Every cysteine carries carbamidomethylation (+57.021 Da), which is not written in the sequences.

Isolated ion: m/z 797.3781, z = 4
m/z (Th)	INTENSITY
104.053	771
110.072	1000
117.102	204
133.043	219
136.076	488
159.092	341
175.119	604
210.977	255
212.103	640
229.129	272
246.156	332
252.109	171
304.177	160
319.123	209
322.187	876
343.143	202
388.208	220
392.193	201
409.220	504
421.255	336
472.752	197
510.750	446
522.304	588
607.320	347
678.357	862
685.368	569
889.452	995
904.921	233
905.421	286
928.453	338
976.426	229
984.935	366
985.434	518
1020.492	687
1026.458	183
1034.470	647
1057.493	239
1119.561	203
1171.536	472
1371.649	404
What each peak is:
ion	m/z
imm. M	104.053
imm. H	110.072
imm. C(cam)	133.043
imm. Y	136.076
imm. W	159.092
y1	175.119
int. PN	212.103
y2-17	229.129
y2	246.156
int. GGH	252.109
b3-18	304.177
b3	322.187
int. PNM	343.143
b8^2	388.208
y3-17	392.193
y3	409.220
b4	421.255
b10^2	510.750
y4	522.304
b6	607.320
b7	678.357
y5	685.368
b9	889.452
y15^2	904.921
y15^2 isotope	905.421
y7	928.453
y16-17^2	976.426
y16^2	984.935
y16^2 isotope	985.434
b10	1020.492
y17^2	1034.470
y8	1057.493
b11	1119.561
y9	1171.536
y11	1371.649
Best hit: ALHVGEAPNMVVCWGGHSINENEYLYAR [high]
Modifications: only the fixed ones
Formula: C140H208N40O42S2
Calculated mass: 3185.4811 Da
Share of listed intensity explained: 94%
Backbone bonds with an ion: 19 of 27
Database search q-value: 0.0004
Neutral mass: 3185.483 Da
Order not fixed by the main ion series: A1-H3, G5-E6, W14-H17, S18-I19, N22-E23

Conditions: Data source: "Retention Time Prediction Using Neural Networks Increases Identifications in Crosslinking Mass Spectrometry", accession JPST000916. This sample is of Escherichia coli origin. Sample details: strain: K-12 BW25113; material: cell lysate (soluble high molecular weight proteome); treatment: crosslinked with disuccinimidyl suberate; extract: SEC fractions pooled, SCX and hSAX fractionation; fraction: SCX 18, hSAX 10. Proteolysis was carried out with trypsin. The peptides were measured on Q Exactive.